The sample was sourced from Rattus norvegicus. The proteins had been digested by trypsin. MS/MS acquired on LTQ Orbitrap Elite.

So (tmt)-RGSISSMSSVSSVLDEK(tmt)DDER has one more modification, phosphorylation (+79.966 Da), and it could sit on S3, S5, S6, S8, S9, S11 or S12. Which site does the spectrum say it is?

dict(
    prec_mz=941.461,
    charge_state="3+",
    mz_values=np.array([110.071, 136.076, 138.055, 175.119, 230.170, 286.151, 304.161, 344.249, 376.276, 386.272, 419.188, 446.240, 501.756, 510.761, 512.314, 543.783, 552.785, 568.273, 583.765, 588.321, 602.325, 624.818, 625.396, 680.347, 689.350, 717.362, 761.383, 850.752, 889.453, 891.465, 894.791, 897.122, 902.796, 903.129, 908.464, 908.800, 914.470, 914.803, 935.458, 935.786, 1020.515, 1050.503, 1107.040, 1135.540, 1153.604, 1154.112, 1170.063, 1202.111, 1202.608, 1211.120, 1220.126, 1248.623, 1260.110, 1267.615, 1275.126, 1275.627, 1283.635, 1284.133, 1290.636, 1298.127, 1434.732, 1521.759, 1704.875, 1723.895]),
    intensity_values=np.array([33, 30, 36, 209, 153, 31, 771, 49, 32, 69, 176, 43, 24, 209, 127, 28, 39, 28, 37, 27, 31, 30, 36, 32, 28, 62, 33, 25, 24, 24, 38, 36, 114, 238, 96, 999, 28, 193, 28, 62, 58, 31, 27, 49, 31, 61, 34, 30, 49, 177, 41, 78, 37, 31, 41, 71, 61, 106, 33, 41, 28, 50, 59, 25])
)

S3, not S5, is consistent with y17++ at 1050.503 and y18++ at 1107.040. S3, not S6, is consistent with y17++ at 1050.503 and y18++ at 1107.040. The fragment evidence, y17++ at 1050.503 and y18++ at 1107.040, agrees with S3 but not with S8. The site is S3, and the peptide is written (tmt)-RGS(ph)ISSMSSVSSVLDEK(tmt)DDER.

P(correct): 0.90
Ions assigned:
* 175.12 = y1
* 230.17 = whole tag
* 286.15 = y2-H2O
* 304.16 = y2
* 386.27 = b1
* 419.19 = y3
* 446.24 = y5++
* 501.76 = y6-H2O++
* 510.76 = y6++
* 512.31 = b3-H3PO4
* 552.79 = b9-H3PO4++
* 568.27 = y7++
* 588.32 = int K(tmt)DD
* 602.33 = b10-H3PO4++
* 624.82 = y8++
* 625.40 = b4-H3PO4
* 689.35 = b12-H3PO4++
* 717.36 = int DEK(tmt)D
* 761.38 = y11++
* 891.47 = y5
* 908.80 = precursor-H3PO4+++
* 935.46 = precursor-H2O+++
* 935.79 = precursor-NH3+++
* 1020.52 = y6
* 1050.50 = y17++
* 1107.04 = y18++
* 1135.54 = y7
* 1153.60 = b18-H3PO4++
* 1154.11 = b18-H3PO4++ 13C
* 1170.06 = y20-H3PO4++
* 1211.12 = b19-H3PO4++
* 1248.62 = y8
* 1260.11 = b19++
* 1275.63 = b20-H3PO4++
* 1434.73 = y10
* 1521.76 = y11
* 1704.88 = b15-H3PO4